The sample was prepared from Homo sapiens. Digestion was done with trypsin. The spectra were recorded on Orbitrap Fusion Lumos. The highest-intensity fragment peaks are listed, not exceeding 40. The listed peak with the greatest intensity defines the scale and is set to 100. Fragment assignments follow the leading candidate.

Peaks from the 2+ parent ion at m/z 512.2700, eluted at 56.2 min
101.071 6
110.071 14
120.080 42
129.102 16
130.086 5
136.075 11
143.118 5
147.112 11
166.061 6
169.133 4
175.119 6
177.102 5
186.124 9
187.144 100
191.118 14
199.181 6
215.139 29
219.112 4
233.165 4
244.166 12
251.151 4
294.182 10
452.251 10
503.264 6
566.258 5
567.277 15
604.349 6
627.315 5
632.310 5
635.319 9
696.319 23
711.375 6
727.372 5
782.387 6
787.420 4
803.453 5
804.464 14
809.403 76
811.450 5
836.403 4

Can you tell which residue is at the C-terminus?
Lysine, K.

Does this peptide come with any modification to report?
No, none to report.

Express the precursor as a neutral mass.
Neutral mass = 2 × (m/z − 1.00728) = 1022.525 Da.

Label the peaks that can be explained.
147.112 y(1), 294.182 y(2), 452.251 y(4), 567.277 y(5), 696.319 y(6), 809.403 y(7), 215.139 b(2), 129.102 y(1)-H2O, 130.086 y(1)-NH3, 187.144 a(2), 503.264 precursor-H2O^2, 120.080 immonium F

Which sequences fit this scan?
1. TLLEDGTFK [0.99]

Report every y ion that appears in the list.
y1, y2, y4, y5, y6 and y7.

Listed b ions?
b2.

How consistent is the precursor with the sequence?
Against the calculated m/z of 512.2715, the error is -2.9 ppm.